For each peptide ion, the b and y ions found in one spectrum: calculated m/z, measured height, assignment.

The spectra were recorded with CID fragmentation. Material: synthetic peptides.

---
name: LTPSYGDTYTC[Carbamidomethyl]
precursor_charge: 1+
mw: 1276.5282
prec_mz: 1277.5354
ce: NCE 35
mz: [716.256, 734.336, 835.383, 879.319, 966.351, 998.447, 1063.404, 1099.494, 1164.451]
int: [4, 1, 3, 6, 2, 9, 100, 7, 2]
ann: ["y6", "b7", "b8", "y7", "y8", "b9", "y9", "b10", "y10"]

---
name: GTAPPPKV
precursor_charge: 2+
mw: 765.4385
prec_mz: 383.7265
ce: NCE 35
mz: [118.086, 159.076, 230.114, 246.181, 269.173, 304.692, 325.187, 327.166, 343.234, 424.219, 440.287, 537.340, 608.377, 649.367]
int: [1, 6, 10, 1, 43, 67, 5, 4, 2, 2, 9, 100, 15, 6]
ann: ["y1", "b2", "b3", "y2", "y5^2+", "y6^2+", "b7^2+", "b4", "y3", "b5", "y4", "y5", "y6", "b7"]

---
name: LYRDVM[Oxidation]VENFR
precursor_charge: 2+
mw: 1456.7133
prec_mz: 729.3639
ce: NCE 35
mz: [277.155, 322.187, 433.256, 436.230, 447.231, 513.240, 548.283, 565.273, 568.774, 591.290, 642.308, 647.351, 664.341, 672.822, 794.387, 811.377, 893.455, 910.445, 1022.498, 1025.472, 1136.541, 1283.609]
int: [7, 10, 31, 100, 3, 7, 100, 28, 7, 10, 14, 28, 38, 10, 17, 21, 24, 55, 79, 48, 17, 24]
ann: ["b2", "y2", "b3", "y3", "b7^2+", "y8^2+", "b4", "y4", "b9^2+", "y9^2+", "b10^2+", "b5", "y5", "y10^2+", "b6", "y6", "b7", "y7", "b8", "y8", "b9", "b10"]

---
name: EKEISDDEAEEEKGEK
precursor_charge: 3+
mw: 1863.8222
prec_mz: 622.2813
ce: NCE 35
mz: [231.140, 258.145, 333.177, 351.669, 360.182, 387.187, 424.703, 460.222, 461.272, 500.271, 509.222, 524.743, 573.743, 582.257, 587.304, 590.314, 639.770, 683.286, 702.330, 719.357, 739.828, 795.344, 804.350, 817.357, 848.400, 859.866, 868.397, 919.437, 946.400]
int: [2, 2, 5, 10, 2, 3, 2, 15, 5, 2, 1, 19, 7, 15, 2, 10, 10, 100, 3, 9, 59, 25, 100, 2, 8, 13, 2, 4, 1]
ann: ["y4^2+", "b2", "y3", "b6^2+", "y6^2+", "b3", "y7^2+", "y8^2+", "y4", "b4", "b9^2+", "y9^2+", "b10^2+", "y10^2+", "b5", "y5", "y11^2+", "y12^2+", "b6", "y6", "y13^2+", "b14^2+", "y14^2+", "b7", "y7", "b15^2+", "y15^2+", "y8", "b8"]

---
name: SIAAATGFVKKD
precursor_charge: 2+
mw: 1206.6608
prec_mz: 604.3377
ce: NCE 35
mz: [201.123, 262.140, 272.160, 343.198, 347.200, 390.235, 397.724, 414.235, 433.243, 468.761, 473.771, 489.303, 504.280, 515.282, 537.819, 560.822, 572.304, 636.372, 693.393, 719.372, 794.441, 818.441, 865.478, 936.515, 946.536, 1007.552, 1074.631]
int: [13, 12, 13, 9, 1, 11, 2, 5, 5, 14, 3, 13, 100, 8, 44, 27, 6, 7, 31, 6, 39, 13, 34, 25, 11, 39, 1]
ann: ["b2", "y2", "b3", "b4", "y6^2+", "y3", "y7^2+", "b5", "y8^2+", "y9^2+", "b10^2+", "y4", "y10^2+", "b6", "b11^2+", "y11^2+", "b7", "y5", "y6", "b8", "y7", "b9", "y8", "y9", "b10", "y10", "b11"]

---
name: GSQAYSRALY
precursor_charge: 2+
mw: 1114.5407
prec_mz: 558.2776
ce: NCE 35
mz: [182.081, 273.119, 295.165, 344.156, 366.202, 375.680, 386.703, 411.199, 467.741, 486.251, 507.220, 522.303, 529.767, 594.252, 609.336, 750.353, 772.399, 821.390, 843.436, 934.474]
int: [19, 3, 8, 7, 9, 2, 2, 9, 100, 8, 8, 4, 6, 2, 13, 9, 14, 22, 8, 55]
ann: ["y1", "b3", "y2", "b4", "y3", "b7^2+", "y6^2+", "b8^2+", "b9^2+", "y8^2+", "b5", "y4", "y9^2+", "b6", "y5", "b7", "y6", "b8", "y7", "b9"]

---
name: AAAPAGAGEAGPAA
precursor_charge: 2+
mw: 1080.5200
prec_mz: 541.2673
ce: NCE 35
mz: [214.119, 258.145, 315.166, 382.208, 386.203, 439.230, 510.267, 515.246, 567.289, 572.267, 643.305, 696.331, 700.326, 767.368, 824.390, 868.416]
int: [9, 3, 7, 4, 5, 5, 99, 6, 2, 100, 5, 6, 7, 12, 4, 49]
ann: ["b3", "y3", "y4", "b5", "y5", "b6", "b7", "y6", "b8", "y7", "y8", "b9", "y9", "b10", "b11", "y11"]

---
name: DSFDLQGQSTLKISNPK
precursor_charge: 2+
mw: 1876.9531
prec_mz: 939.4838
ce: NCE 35
mz: [350.135, 358.208, 445.241, 465.162, 558.325, 578.246, 586.835, 650.865, 660.825, 686.420, 706.304, 707.407, 717.367, 760.883, 763.326, 764.920, 799.504, 817.905, 838.454, 866.431, 881.970, 891.384, 900.551, 978.416, 987.583, 1079.464, 1115.642, 1172.663, 1192.548, 1300.722, 1320.643, 1413.806, 1433.727, 1520.759, 1528.833, 1634.802]
int: [8, 7, 23, 14, 28, 15, 3, 6, 3, 32, 8, 65, 3, 6, 11, 16, 13, 6, 15, 5, 70, 9, 21, 3, 42, 2, 13, 100, 9, 28, 3, 5, 24, 11, 3, 30]
ann: ["b3", "y3", "y4", "b4", "y5", "b5", "y11^2+", "y12^2+", "b12^2+", "y6", "b6", "y13^2+", "b13^2+", "b14^2+", "b7", "y14^2+", "y7", "b15^2+", "y15^2+", "b16^2+", "y16^2+", "b8", "y8", "b9", "y9", "b10", "y10", "y11", "b11", "y12", "b12", "y13", "b13", "b14", "y14", "b15"]

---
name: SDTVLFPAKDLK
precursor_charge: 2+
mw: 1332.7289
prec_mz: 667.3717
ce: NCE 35
mz: [203.066, 260.197, 304.114, 336.208, 375.224, 403.182, 409.742, 466.284, 480.263, 503.319, 516.266, 537.777, 566.342, 574.356, 594.319, 623.856, 671.409, 818.477, 831.425, 931.561, 959.520, 1030.630, 1074.547, 1131.677, 1187.631]
int: [1, 24, 11, 2, 10, 13, 1, 5, 4, 5, 30, 3, 67, 6, 2, 6, 21, 100, 3, 74, 1, 7, 71, 2, 22]
ann: ["b2", "y2", "b3", "y6^2+", "y3", "b4", "y7^2+", "y8^2+", "b9^2+", "y4", "b5", "b10^2+", "y10^2+", "y5", "b11^2+", "y11^2+", "y6", "y7", "b8", "y8", "b9", "y9", "b10", "y10", "b11"]

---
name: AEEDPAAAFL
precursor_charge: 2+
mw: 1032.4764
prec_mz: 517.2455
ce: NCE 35
mz: [201.087, 279.170, 330.130, 350.207, 421.245, 445.157, 492.282, 542.209, 589.334, 613.246, 684.284, 704.361, 755.321, 833.404, 902.389]
int: [10, 48, 3, 33, 16, 28, 3, 3, 31, 18, 70, 6, 100, 3, 60]
ann: ["b2", "y2", "b3", "y3", "y4", "b4", "y5", "b5", "y6", "b6", "b7", "y7", "b8", "y8", "b9"]

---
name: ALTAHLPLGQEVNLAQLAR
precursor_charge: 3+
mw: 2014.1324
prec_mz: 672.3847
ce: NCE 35
mz: [246.156, 247.640, 359.240, 393.235, 409.250, 437.761, 442.769, 487.299, 494.272, 501.790, 507.291, 558.336, 566.311, 571.320, 599.831, 607.356, 615.846, 656.373, 704.409, 729.409, 761.441, 764.928, 785.463, 817.493, 828.957, 829.970, 865.489, 874.515, 884.531, 885.499, 916.013, 921.018, 1002.573, 1013.574, 1131.616, 1230.684]
int: [16, 2, 17, 3, 1, 1, 6, 41, 4, 11, 2, 87, 36, 2, 3, 26, 31, 1, 5, 100, 2, 39, 74, 13, 26, 9, 3, 6, 19, 59, 12, 69, 8, 7, 8, 4]
ann: ["y2", "b5^2+", "y3", "y7^2+", "b8^2+", "b9^2+", "y8^2+", "y4", "b5", "b10^2+", "y9^2+", "y5", "b11^2+", "y10^2+", "y11^2+", "b6", "b12^2+", "y12^2+", "b7", "b14^2+", "y14^2+", "b15^2+", "y7", "b8", "b16^2+", "y15^2+", "y16^2+", "b9", "y8", "b17^2+", "y17^2+", "b18^2+", "b10", "y9", "b11", "b12"]

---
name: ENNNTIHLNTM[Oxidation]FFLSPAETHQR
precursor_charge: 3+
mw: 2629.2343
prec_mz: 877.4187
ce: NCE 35
mz: [303.178, 358.136, 371.186, 419.712, 440.236, 463.228, 468.730, 472.179, 519.770, 525.752, 541.284, 573.226, 576.276, 593.304, 649.793, 666.838, 670.327, 686.310, 723.328, 740.356, 741.364, 790.880, 796.862, 823.369, 838.417, 847.901, 853.404, 896.920, 904.443, 925.449, 936.453, 945.446, 972.973, 1029.515, 1038.533, 1045.486, 1050.496, 1080.039, 1096.010, 1137.060, 1151.544, 1164.539, 1185.601, 1194.082, 1228.569, 1251.103, 1298.579, 1332.670, 1445.648, 1479.705, 1592.716, 1705.800, 1792.832]
int: [2, 1, 2, 11, 5, 9, 3, 1, 3, 4, 9, 2, 2, 9, 4, 6, 10, 3, 10, 6, 9, 5, 19, 15, 100, 15, 10, 5, 9, 70, 6, 3, 24, 9, 36, 7, 8, 11, 4, 9, 3, 6, 14, 6, 9, 2, 2, 4, 3, 1, 1, 5, 3]
ann: ["y2", "b3", "y6^2+", "y7^2+", "y3", "y8^2+", "b8^2+", "b4", "y9^2+", "b9^2+", "y4", "b5", "b10^2+", "y10^2+", "b11^2+", "y11^2+", "y5", "b6", "b12^2+", "y12^2+", "y6", "y13^2+", "b13^2+", "b7", "y7", "y14^2+", "b14^2+", "b15^2+", "y15^2+", "y8", "b8", "b16^2+", "y16^2+", "y17^2+", "y9", "b18^2+", "b9", "y18^2+", "b19^2+", "y19^2+", "b10", "b20^2+", "y10", "y20^2+", "b21^2+", "y21^2+", "b11", "y11", "b12", "y12", "b13", "b14", "b15"]

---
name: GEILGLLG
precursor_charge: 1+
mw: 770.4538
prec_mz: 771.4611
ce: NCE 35
mz: [300.155, 413.239, 470.261, 472.313, 583.345, 696.429]
int: [1, 1, 3, 3, 34, 100]
ann: ["b3", "b4", "b5", "y5", "b6", "b7"]